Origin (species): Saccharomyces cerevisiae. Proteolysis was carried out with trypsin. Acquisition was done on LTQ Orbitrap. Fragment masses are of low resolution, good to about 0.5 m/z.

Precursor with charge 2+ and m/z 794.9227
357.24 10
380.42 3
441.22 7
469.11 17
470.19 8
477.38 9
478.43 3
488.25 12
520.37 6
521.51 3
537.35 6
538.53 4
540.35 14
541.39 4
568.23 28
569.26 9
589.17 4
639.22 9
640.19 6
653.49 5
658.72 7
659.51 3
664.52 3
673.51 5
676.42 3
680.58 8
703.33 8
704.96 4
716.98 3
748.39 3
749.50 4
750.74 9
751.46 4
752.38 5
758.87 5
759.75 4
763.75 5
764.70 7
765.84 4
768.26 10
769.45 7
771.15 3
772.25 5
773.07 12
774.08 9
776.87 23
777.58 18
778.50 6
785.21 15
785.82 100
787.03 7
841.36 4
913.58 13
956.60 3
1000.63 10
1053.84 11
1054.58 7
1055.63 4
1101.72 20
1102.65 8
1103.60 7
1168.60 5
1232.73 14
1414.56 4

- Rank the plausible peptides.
  NEIMTSQPSLTLVR - 99%

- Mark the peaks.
  357.24  b3
488.25  b4
589.17  b5
673.51  y12++
676.42  b6
785.82  precursor-H2O++
913.58  y8
1000.63  y9
1101.72  y10
1102.65  y10 isotope
1232.73  y11

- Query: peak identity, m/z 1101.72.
  The peak at m/z 1101.72 belongs to y10, i.e. the last 10 residues (TSQPSLTLVR), charge 1+.

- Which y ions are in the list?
  y8, y9, y10, y11 and y12.